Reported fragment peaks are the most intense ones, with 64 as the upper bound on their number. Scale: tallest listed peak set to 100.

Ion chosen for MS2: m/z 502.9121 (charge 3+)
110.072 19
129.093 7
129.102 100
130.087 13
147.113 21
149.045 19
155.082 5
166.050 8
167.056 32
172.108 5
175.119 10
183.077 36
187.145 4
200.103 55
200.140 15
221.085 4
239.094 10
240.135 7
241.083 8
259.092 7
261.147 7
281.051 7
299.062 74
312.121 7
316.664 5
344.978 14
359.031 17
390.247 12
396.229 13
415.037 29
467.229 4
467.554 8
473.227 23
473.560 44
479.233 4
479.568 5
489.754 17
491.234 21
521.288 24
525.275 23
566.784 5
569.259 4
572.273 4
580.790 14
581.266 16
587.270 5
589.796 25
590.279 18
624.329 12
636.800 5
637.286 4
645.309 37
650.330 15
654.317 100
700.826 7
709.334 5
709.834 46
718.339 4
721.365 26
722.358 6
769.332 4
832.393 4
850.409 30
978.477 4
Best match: AQEEAKEAEMSRK (99%)
PTMs: none
Elemental formula: C60H103N19O24S
Backbone bonds with an ion: 11 of 12
Protein: DnaJ homolog subfamily C member 9 (DNAJC9, Q8WXX5)
Residues: 193-205
Protein's organism: Homo sapiens
Precursor neutral mass: 1505.714 Da
Identified fragments:
110.072 19 unknown
129.093 7 unknown
129.102 100 y1-H2O
130.087 13 y1-NH3
147.113 21 y1
149.045 19 unknown
155.082 5 unknown
166.050 8 unknown
167.056 32 unknown
172.108 5 a2
175.119 10 unknown
183.077 36 b2-NH3
187.145 4 unknown
200.103 55 b2
200.140 15 internal AK
221.085 4 unknown
239.094 10 unknown
240.135 7 unknown
241.083 8 internal EE-H2O
259.092 7 internal EE
261.147 7 y4²⁺
281.051 7 unknown
299.062 74 unknown
312.121 7 b3-NH3
316.664 5 y5-H2O²⁺
344.978 14 unknown
359.031 17 unknown
390.247 12 y3
396.229 13 unknown
415.037 29 unknown
467.229 4 unknown
467.554 8 unknown
473.227 23 unknown
473.560 44 unknown
479.233 4 y12³⁺
479.568 5 y12³⁺ isotope
489.754 17 y8²⁺
491.234 21 unknown
521.288 24 y4
525.275 23 y9²⁺
566.784 5 unknown
569.259 4 unknown
572.273 4 unknown
580.790 14 y10-H2O²⁺
581.266 16 unknown
587.270 5 unknown
589.796 25 y10²⁺
590.279 18 unknown
624.329 12 unknown
636.800 5 unknown
637.286 4 unknown
645.309 37 y11-H2O²⁺
650.330 15 y5
654.317 100 y11²⁺
700.826 7 unknown
709.334 5 y12-H2O²⁺
709.834 46 y12-NH3²⁺
718.339 4 unknown
721.365 26 y6
722.358 6 unknown
769.332 4 b7-NH3
832.393 4 y7-H2O
850.409 30 y7
978.477 4 unknown

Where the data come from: Organisms in this study: Homo sapiens and Mus musculus. The protease used was trypsin. The mass spectrometer was Q Exactive.